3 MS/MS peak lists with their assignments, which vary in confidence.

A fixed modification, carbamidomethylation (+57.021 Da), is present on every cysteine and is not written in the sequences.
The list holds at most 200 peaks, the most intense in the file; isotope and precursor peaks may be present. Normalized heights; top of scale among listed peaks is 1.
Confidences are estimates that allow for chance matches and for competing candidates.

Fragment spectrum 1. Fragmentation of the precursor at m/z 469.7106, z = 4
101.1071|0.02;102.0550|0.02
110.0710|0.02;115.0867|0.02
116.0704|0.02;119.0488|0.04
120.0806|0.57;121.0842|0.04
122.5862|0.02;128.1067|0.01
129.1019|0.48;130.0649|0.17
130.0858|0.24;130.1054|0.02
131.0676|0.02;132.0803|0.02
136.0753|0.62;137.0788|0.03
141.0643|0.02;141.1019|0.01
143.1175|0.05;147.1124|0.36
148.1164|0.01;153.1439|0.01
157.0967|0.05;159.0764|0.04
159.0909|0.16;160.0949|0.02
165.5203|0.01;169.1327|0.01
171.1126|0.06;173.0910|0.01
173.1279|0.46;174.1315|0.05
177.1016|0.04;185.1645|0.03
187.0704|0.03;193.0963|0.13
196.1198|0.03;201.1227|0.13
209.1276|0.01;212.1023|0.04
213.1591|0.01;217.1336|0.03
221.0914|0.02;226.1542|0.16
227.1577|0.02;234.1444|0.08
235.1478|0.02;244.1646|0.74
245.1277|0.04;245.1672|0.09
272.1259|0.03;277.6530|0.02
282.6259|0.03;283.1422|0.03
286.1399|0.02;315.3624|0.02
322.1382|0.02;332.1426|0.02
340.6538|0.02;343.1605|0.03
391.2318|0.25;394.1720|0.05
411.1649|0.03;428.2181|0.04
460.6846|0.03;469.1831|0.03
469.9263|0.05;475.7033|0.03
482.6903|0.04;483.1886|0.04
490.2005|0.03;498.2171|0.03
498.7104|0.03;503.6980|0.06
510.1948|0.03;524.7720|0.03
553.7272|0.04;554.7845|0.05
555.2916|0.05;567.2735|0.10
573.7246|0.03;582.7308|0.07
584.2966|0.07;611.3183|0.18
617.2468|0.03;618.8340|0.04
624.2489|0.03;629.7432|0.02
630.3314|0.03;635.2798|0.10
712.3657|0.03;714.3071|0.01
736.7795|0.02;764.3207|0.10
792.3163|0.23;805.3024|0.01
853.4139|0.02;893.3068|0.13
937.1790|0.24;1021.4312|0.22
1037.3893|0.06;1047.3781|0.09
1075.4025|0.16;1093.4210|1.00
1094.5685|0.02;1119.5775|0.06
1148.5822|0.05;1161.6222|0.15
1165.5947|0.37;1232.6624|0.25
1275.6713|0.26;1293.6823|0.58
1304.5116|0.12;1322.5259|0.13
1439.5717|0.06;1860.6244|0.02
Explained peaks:
101.1071: immonium K
120.0806: immonium F
121.0842: immonium F+i
122.5862: y2²⁺
129.1019: y1-H2O
130.0858: y1-NH3
130.1054: y1-H2O+i
136.0753: immonium Y
137.0788: immonium Y+i
141.0643: int. TG-H2O
147.1124: y1
148.1164: y1+i
159.0764: int. TG
159.0909: immonium W
160.0949: immonium W+i
173.0910: int. AT
173.1279: a2
174.1315: a2+i
187.0704: int. DA
193.0963: int. GY-CO
196.1198: y3²⁺
201.1227: b2
212.1023: int. PN
217.1336: int. FP-CO
221.0914: int. GY
226.1542: y2-H2O
227.1577: y2-H2O+i
244.1646: y2
245.1277: int. FP
245.1672: y2+i
277.6530: y4²⁺
322.1382: int. TGY
391.2318: y3
611.3183: y5
617.2468: y10-H2O²⁺
712.3657: y6
764.3207: a8
792.3163: b8
1075.4025: b10-H2O
1093.4210: b10
1304.5116: b13-H2O
1322.5259: b13
First choice: SLAPNAAEWDATGYFPK with a calcium ion in place of two protons (+37.947 Da) (unlocalised) (0.90)

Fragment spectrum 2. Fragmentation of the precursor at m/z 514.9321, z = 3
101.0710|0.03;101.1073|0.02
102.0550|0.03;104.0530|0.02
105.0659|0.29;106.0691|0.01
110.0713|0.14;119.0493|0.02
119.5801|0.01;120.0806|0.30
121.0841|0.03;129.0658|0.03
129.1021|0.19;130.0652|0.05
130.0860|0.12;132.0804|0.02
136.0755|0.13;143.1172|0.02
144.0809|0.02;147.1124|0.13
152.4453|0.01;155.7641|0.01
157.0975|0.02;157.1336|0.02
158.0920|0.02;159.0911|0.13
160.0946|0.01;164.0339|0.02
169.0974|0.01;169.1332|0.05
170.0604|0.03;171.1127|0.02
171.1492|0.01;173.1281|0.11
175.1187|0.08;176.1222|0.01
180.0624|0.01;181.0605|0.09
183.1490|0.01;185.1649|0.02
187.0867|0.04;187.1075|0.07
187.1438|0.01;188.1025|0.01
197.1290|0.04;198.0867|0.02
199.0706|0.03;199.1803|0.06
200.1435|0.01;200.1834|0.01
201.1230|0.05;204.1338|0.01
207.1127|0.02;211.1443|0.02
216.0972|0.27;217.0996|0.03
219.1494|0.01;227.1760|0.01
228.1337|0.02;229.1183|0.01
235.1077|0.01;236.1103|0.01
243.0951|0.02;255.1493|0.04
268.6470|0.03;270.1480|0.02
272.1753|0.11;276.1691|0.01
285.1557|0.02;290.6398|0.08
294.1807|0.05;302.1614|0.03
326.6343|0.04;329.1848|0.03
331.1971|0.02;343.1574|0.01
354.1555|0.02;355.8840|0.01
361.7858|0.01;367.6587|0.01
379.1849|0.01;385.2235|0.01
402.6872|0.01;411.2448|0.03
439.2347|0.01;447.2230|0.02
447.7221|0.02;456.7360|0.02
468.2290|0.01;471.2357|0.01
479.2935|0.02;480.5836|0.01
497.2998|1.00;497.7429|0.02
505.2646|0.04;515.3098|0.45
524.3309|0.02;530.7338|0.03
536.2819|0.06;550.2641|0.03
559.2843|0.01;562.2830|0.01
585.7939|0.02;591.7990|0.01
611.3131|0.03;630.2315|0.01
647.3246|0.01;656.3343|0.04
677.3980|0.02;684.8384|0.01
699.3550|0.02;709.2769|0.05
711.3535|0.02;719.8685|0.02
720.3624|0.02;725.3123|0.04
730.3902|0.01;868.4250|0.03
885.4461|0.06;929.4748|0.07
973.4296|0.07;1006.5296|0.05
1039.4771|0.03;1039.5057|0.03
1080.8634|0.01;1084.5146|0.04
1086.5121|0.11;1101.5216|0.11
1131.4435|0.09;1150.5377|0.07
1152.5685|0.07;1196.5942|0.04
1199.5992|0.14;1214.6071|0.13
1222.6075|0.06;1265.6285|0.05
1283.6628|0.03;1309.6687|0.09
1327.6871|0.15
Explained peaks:
101.0710: immonium Q
101.1073: immonium K
120.0806: immonium F
121.0841: immonium F+i
129.1021: y1-H2O
130.0860: y1-NH3
147.1124: y1
188.1025: a2
197.1290: y3²⁺
198.0867: b2-H2O
199.0706: b2-NH3
216.0972: b2
217.0996: b2+i
276.1691: y2-H2O
285.1557: int. GVQ
294.1807: y2
329.1848: b3
677.3980: y6
719.8685: y13-NH3²⁺
1101.5216: y10
1150.5377: b11
1196.5942: y11-H2O
1214.6071: y11
1309.6687: y12-H2O
1327.6871: y12
First choice: SQILGDTLGVQVFK and a calcium ion in place of two protons (+37.947 Da), position not fixed by the fragments (0.90)

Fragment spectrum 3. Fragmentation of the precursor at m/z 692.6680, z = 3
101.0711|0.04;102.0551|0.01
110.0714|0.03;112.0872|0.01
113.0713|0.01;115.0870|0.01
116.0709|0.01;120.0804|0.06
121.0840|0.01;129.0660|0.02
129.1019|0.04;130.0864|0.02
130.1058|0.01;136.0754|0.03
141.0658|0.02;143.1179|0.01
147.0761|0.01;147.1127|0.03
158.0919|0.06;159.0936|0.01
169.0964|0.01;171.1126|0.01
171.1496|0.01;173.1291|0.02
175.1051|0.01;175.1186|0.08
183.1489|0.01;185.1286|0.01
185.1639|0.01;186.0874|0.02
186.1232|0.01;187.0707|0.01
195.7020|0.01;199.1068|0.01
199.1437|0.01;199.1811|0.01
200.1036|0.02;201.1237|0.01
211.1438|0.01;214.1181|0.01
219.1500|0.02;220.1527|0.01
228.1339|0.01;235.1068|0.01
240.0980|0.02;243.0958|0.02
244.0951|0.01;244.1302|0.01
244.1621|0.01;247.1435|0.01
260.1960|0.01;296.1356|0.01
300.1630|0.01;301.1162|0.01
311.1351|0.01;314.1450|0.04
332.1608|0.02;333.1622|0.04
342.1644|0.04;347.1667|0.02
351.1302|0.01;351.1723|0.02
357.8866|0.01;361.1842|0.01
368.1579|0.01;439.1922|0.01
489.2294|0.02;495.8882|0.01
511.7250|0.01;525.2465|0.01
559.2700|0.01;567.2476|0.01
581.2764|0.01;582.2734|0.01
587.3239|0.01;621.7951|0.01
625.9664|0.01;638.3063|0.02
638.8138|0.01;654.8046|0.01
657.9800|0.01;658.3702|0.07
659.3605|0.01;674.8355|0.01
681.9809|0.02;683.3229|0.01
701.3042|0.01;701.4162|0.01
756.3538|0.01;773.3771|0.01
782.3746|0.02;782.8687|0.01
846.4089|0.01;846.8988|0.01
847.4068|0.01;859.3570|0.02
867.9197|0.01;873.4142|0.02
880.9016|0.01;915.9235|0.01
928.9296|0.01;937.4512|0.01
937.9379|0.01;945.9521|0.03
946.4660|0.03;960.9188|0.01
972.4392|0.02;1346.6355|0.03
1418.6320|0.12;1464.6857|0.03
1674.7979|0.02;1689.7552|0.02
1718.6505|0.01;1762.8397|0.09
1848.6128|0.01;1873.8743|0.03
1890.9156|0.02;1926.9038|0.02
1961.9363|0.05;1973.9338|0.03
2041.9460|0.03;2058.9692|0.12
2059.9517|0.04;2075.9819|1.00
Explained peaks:
101.0711: immonium Q
112.0872: immonium R-NH3
158.0919: a2
159.0936: a2+i
175.1186: y1
186.0874: b2
214.1181: int. AAA
228.1339: int. GVA
296.1356: b3-H2O
300.1630: y3-NH3
314.1450: b3
368.1579: b4-NH3
587.3239: y6
654.8046: y13²⁺
658.3702: y7
773.3771: y16-H2O²⁺
782.3746: y16²⁺
846.4089: y17²⁺
873.4142: y18-NH3²⁺
937.4512: y19-NH3²⁺
945.9521: y19²⁺
1418.6320: b14
1464.6857: y15
1674.7979: y17-NH3
1762.8397: y18
1873.8743: y19-NH3
1890.9156: y19
1961.9363: y20
2075.9819: parent
First choice: NAQAQVGVAQANIDAAQAAAR + a calcium ion in place of two protons (+37.947 Da) (site open) (0.40)

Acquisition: Digestion: trypsin. Acquisition was done on Q Exactive. Peaks come from MaxQuant's processed lists, in which most multiply charged fragments are given as 1+.